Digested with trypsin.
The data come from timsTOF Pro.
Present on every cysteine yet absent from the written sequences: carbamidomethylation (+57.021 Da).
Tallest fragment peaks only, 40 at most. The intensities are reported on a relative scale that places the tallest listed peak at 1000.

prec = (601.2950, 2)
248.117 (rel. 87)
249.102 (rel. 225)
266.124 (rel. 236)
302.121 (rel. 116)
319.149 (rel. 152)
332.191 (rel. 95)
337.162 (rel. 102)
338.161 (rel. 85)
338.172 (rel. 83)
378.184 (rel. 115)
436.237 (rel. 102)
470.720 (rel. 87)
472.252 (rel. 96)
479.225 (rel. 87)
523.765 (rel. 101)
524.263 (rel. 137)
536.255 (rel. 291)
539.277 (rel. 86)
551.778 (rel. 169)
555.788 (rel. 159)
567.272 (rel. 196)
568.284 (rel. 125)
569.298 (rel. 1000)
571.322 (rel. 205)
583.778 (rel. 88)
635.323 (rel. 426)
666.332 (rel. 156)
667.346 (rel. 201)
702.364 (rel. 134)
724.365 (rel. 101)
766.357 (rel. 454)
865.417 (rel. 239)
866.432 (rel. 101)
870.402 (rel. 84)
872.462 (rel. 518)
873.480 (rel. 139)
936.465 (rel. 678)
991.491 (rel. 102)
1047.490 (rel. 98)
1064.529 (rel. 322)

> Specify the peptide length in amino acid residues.
11 residues long.

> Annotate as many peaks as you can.
569.298 parent-CH4SO^2, 936.465 y9, 872.462 y9-CH4SO, 766.357 y7, 635.323 y6, 1064.529 y10, 536.255 y5, 865.417 y8, 266.124 b2, 249.102 b2-NH3, 571.322 y6-CH4SO, 567.272 b5, 666.332 b6, 319.149 b3-H2O, 702.364 y7-CH4SO, 337.162 b3, 436.237 b4, 1047.490 y10-NH3, 472.252 y5-CH4SO, 332.191 y3, 479.225 y4, 248.117 b2-H2O, 539.277 a5, 870.402 b8

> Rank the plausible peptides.
HQAVMVGM[+15.9949]GQK
Assignment confidence: 99%

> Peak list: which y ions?
y3, y4, y5, y6, y7, y8, y9 and y10.

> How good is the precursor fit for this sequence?
Referenced to the computed m/z of 601.2945, the error is +0.9 ppm.